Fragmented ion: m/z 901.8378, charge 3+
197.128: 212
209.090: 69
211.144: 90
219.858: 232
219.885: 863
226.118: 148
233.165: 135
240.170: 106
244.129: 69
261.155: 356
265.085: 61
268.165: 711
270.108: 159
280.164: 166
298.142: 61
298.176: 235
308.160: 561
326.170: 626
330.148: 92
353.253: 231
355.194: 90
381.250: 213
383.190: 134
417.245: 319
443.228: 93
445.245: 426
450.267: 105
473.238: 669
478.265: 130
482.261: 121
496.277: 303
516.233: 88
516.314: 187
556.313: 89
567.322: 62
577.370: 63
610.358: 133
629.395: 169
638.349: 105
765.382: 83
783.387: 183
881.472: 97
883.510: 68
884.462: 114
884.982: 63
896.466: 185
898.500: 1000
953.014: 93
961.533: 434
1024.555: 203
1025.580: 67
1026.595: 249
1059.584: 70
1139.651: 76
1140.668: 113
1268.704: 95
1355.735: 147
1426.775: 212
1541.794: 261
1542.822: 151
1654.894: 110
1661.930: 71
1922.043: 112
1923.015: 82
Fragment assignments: 898.500 y9 | 268.165 internal PGL | 473.238 b4 | 326.170 b3 | 308.160 b3-H2O | 961.533 y19^2 | 445.245 a4 | 261.155 y2 | 417.245 y4 | 496.277 internal PGLID | 1541.794 y15 | 1026.595 y10 | 298.176 a3 | 381.250 internal PGLI | 197.128 internal PV | 1426.775 y14 | 516.314 y5 | 629.395 y6 | 270.108 internal PGD | 1355.735 y13 | 383.190 internal PGDL | 482.261 internal PGDLV | 1922.043 y19 | 1654.894 y16 | 881.472 y9-NH3 | 1268.704 y12 | 953.014 y19-NH3^2 | 211.144 internal LP | 1059.584 y21^2 | 244.129 y2-NH3 | 577.370 internal PVPGLI
Proposed sequence: [Gln->pyro-Glu]-QTIFLPVPGLIDASELKPGDLVGVNK
How sure: 0.99
Modifications: cyclisation to pyroglutamate on the N-terminus
Elemental formula: C125H203N29O37
Monoisotopic mass: 2702.4895 Da
Matched intensity: 65%
Bond coverage: 15 of 25
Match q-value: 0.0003
Protein match: 26S protease regulatory subunit 6A, putative (PF3D7_1130400, Q8II60)
Protein's organism: Plasmodium falciparum
Measured neutral mass: 2702.492 Da

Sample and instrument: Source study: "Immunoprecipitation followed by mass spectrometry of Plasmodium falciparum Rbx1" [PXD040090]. Sample species: Plasmodium falciparum 3D7. Sample conditions: genotype: episomal PfRbx1-myc expression; treatment: Myc-Trap immunoprecipitation; extract: anti-Myc immunoprecipitate eluate. The sample was digested using trypsin. Spectra from Q Exactive HF, fragmentation method HCD.